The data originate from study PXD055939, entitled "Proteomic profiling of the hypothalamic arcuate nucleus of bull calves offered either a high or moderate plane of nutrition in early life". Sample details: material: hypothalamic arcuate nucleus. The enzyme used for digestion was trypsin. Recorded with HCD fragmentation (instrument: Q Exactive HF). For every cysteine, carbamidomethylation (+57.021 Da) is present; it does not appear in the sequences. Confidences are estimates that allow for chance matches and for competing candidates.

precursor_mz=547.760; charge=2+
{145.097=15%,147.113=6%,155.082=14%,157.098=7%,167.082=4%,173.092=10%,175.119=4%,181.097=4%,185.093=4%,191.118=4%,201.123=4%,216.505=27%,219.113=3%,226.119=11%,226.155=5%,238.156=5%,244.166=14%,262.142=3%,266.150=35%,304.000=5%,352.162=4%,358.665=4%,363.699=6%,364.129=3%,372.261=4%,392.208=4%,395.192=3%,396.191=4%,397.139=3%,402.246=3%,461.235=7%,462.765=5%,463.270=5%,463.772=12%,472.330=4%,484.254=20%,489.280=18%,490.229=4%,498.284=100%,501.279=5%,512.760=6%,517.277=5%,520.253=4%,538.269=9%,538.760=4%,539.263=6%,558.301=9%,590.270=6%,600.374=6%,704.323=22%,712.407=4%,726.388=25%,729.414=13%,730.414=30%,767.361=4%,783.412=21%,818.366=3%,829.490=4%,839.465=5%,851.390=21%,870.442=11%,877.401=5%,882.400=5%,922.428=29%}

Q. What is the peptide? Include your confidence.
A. ATAFNEQADK
Probability: 99%

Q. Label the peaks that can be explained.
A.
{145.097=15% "a2",147.113=6% "y1",155.082=14% "b2-H2O",157.098=7% "unknown",167.082=4% "unknown",173.092=10% "b2",175.119=4% "unknown",181.097=4% "unknown",185.093=4% "unknown",191.118=4% "unknown",201.123=4% "unknown",216.505=27% "unknown",219.113=3% "unknown",226.119=11% "b3-H2O",226.155=5% "unknown",238.156=5% "unknown",244.166=14% "unknown",262.142=3% "y2",266.150=35% "unknown",304.000=5% "unknown",352.162=4% "unknown",358.665=4% "unknown",363.699=6% "unknown",364.129=3% "unknown",372.261=4% "unknown",392.208=4% "unknown",395.192=3% "unknown",396.191=4% "unknown",397.139=3% "unknown",402.246=3% "unknown",461.235=7% "y4",462.765=5% "unknown",463.270=5% "unknown",463.772=12% "unknown",472.330=4% "unknown",484.254=20% "unknown",489.280=18% "unknown",490.229=4% "unknown",498.284=100% "unknown",501.279=5% "unknown",512.760=6% "unknown",517.277=5% "unknown",520.253=4% "unknown",538.269=9% "unknown",538.760=4% "precursor-H2O++",539.263=6% "unknown",558.301=9% "unknown",590.270=6% "unknown",600.374=6% "unknown",704.323=22% "y6",712.407=4% "unknown",726.388=25% "unknown",729.414=13% "unknown",730.414=30% "unknown",767.361=4% "unknown",783.412=21% "unknown",818.366=3% "unknown",829.490=4% "unknown",839.465=5% "unknown",851.390=21% "y7",870.442=11% "unknown",877.401=5% "unknown",882.400=5% "unknown",922.428=29% "y8"}